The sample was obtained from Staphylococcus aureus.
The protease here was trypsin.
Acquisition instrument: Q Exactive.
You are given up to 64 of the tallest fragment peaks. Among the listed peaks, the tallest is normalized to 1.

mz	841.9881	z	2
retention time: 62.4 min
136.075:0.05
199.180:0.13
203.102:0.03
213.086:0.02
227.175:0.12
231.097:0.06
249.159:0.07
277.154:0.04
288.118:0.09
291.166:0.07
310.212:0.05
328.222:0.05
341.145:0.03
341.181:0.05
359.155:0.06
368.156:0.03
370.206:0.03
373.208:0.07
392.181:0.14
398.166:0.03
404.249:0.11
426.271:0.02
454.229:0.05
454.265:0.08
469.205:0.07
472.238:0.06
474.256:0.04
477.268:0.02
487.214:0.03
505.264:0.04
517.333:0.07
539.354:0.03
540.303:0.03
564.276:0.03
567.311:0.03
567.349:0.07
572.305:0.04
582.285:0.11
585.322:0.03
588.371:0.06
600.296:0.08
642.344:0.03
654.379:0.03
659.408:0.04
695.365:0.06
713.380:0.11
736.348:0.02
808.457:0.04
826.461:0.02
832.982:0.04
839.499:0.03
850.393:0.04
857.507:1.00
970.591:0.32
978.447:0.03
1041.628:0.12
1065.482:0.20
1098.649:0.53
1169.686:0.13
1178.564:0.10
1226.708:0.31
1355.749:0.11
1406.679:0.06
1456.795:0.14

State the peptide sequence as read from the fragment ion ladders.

The uncharged mass of the precursor at m/z 841.9881 (2+) is 1681.962 Da.

y ladder, read from the C-terminal end, beginning with water plus a proton (19.018):
y 291.166: +272.148 = a gap (residues unknown)
y 404.249: +113.083 = L/I
y 517.333: +113.084 = L/I
y 588.371: +71.038 = A
y 659.408: +71.037 = A
y 857.507: +198.099 = a gap that fits P + T (order open)
y 970.591: +113.084 = L/I
y 1041.628: +71.037 = A
y 1098.649: +57.021 = G
y 1169.686: +71.037 = A
y 1226.708: +57.022 = G
y 1355.749: +129.041 = E
y 1456.795: +101.046 = T
Last y -> MH+ (whole peptide): 226.17 = perhaps L/I + L/I

b series, N-terminal residue first, counted from a proton (1.007):
b2 227.175: +226.168 = perhaps L/I + L/I
b3 328.222: +101.047 = T
b 585.322: +257.100 = a gap that fits A + W, or E + Q (order open)
b 642.344: +57.022 = G
b 713.380: +71.036 = A
b 826.461: +113.081 = L/I

Together the steps give (226.168 Da)TEGAGAL(198.099 Da)AALL(272.148 Da), with each open stretch written as its mass. L stands for leucine or isoleucine, which have the same mass.

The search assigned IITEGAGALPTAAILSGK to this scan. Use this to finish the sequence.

226.168 = II (calculated 226.168)
198.099 = PT (calculated 198.100)
272.148 = SGK (calculated 272.148)
Its calculated mass is 1681.961 Da, and the precursor gives 1681.962.

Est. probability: 99%
Labelled peaks:
  199.180 a_2
  203.102 int TE-CO
  213.086 int TE-H2O
  227.175 b_2
  231.097 int TE
  288.118 int TEG
  291.166 y_3
  310.212 b_3-H2O
  328.222 b_3
  341.181 int PTAA
  359.155 int TEGA
  404.249 y_4
  454.265 int PTAAI
  517.333 y_5
  567.311 b_6-H2O
  567.349 int PTAAIL
  585.322 b_6
  588.371 y_6
  642.344 b_7
  659.408 y_7
  695.365 b_8-H2O
  713.380 b_8
  808.457 b_9-H2O
  826.461 b_9
  832.982 precursor-H2O(2+)
  839.499 y_9-H2O
  857.507 y_9
  970.591 y_10
  1041.628 y_11
  1098.649 y_12
  1169.686 y_13
  1226.708 y_14
  1355.749 y_15
  1456.795 y_16
Looks chimeric with: YLDLLSQNFDTPEK/2 at m/z 841.92, with b_2 277.154, y_3 373.208, b_3 392.181, y_4 474.256, b_4 505.264, y_6 736.348, y_7 850.393, y_8 978.447, y_9 1065.482, y_10 1178.564, y_12 1406.679